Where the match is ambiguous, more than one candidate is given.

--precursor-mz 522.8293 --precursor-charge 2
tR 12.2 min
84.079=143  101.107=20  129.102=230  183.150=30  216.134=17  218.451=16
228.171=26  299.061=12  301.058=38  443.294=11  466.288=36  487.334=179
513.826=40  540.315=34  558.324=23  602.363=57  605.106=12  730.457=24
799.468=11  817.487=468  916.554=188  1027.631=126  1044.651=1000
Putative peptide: KVSKDKRAL, high
Modifications: none
Formula: C45H85N15O13
Monoisotopic mass: 1043.6451 Da
Precursor mass error: -1.0 ppm
Matched intensity: 81%
Bonds covered: 5 of 8
Organism: Homo sapiens
Order not fixed by the main ion series: K6-L9
Ions assigned: 84.08: imm(K-NH3), 101.11: a1, 228.17: b2, 443.29: b4, 487.33: y4, 513.83: p-H2O 2+, 540.32: b5-H2O, 558.32: b5, 602.36: y5, 730.46: y6, 799.47: y7-H2O, 817.49: y7, 916.55: y8, 1044.65: p

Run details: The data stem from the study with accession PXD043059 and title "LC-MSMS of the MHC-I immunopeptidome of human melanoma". Sample source (organism): Homo sapiens. Sample conditions: extract: MHC class I immunoprecipitated peptides. No digest: the peptides were measured without adding a protease. Spectrometer: orbitrap.